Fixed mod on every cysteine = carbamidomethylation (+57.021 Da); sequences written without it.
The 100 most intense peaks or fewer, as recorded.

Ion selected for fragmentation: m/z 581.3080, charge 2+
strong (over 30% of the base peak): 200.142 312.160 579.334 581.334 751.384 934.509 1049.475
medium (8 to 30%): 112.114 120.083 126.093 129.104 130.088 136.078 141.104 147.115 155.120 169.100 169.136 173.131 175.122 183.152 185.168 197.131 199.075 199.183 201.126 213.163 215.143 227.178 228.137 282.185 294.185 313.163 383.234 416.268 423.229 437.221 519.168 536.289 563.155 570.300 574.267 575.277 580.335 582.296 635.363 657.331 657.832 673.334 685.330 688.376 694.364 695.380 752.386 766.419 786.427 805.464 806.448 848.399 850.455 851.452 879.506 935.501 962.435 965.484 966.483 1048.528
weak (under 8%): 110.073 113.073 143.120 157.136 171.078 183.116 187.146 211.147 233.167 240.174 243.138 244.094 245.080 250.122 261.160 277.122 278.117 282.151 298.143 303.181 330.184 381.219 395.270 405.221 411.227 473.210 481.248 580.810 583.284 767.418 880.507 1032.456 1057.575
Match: [Delta:H(2)C(2)]-LGDVGDYIQR, favoured, 80%
Neutral mass: 1160.601 Da
Assigned peaks:
112.114 → a1
136.078 → imm Y
169.136 → a2
175.122 → y1
197.131 → b2
303.181 → y2
312.160 → b3
313.163 → b3 iso1
383.234 → a4
405.221 → int YIQ
411.227 → b4
416.268 → y3
579.334 → y4
580.335 → y4 iso1
583.284 → b6
694.364 → y5
751.384 → y6
752.386 → y6 iso1
850.455 → y7
851.452 → y7 iso1
965.484 → y8
966.483 → y8 iso1

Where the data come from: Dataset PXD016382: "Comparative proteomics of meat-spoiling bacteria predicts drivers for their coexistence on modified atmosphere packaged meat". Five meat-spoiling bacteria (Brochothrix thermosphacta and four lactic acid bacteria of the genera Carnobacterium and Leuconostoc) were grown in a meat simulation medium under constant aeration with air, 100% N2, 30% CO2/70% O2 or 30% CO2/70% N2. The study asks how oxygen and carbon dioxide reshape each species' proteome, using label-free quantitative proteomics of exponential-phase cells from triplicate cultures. The sample: material: bacterial cells; medium: meat simulation medium; time: exponential growth phase. Proteins were proteolysed with trypsin. Recorded with HCD fragmentation (instrument: Q Exactive HF-X).